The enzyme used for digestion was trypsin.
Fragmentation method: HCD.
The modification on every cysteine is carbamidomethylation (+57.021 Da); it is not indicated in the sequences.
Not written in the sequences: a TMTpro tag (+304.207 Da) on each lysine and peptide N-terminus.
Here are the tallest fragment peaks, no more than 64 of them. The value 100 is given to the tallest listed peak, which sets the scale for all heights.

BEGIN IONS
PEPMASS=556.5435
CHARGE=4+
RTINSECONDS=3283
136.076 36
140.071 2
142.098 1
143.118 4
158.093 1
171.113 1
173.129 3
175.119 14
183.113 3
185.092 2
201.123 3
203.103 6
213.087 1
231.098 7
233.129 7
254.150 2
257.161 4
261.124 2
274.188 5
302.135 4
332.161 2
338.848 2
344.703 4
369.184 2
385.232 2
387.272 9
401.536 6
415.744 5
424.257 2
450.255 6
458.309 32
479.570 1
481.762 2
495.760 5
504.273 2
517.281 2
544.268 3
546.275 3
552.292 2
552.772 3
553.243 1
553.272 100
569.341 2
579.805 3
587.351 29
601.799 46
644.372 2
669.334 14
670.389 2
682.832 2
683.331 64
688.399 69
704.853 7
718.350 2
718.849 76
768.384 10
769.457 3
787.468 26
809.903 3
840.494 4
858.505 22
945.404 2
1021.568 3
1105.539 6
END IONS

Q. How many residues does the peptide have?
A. 17 residues.

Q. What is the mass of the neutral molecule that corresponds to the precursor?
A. (m/z − 1.00728) × 4 = 2222.145 Da.

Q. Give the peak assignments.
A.
- 175.119: y1+ +R
- 274.188: y2+ +V
- 387.272: y3+ +I
- 458.309: y4+ +A
- 587.351: y5+ +E
- 688.399: y6+ +T
- 344.703: y6++
- 787.468: y7+ +V
- 858.505: y8+ +A
- 1021.568: y9+ +Y
- 415.744: b5++
- 495.760: b6++ +C
- 1105.539: b7+ +D
- 553.272: b7++
- 601.799: b8++ +P
- 683.331: b9++ +Y
- 718.849: b10++ +A
- 768.384: b11++ +V
- 158.093: y1-NH3+
- 257.161: y2-NH3+
- 569.341: y5-H2O+
- 670.389: y6-H2O+
- 769.457: y7-H2O+
- 385.232: y7-H2O++
- 840.494: y8-H2O+
- 544.268: b7-H2O++
- 809.903: b12-H2O++
- 552.292: precursor-NH3++++
- 143.118: int AV-CO
- 171.113: int AV
- 173.129: int VT-CO
- 183.113: int VT-H2O
- 185.092: int PS
- 201.123: int VT
- 203.103: int TE-CO
- 213.087: int DP
- 231.098: int TE
- 233.129: int PY-CO
- 261.124: int PY
- 302.135: int TEA
- 332.161: int PYA
- 136.076: imm. Y

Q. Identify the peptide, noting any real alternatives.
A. RPSANCDPYAVTEAIVR
Confidence in the match: 0.99

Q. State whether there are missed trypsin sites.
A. Zero.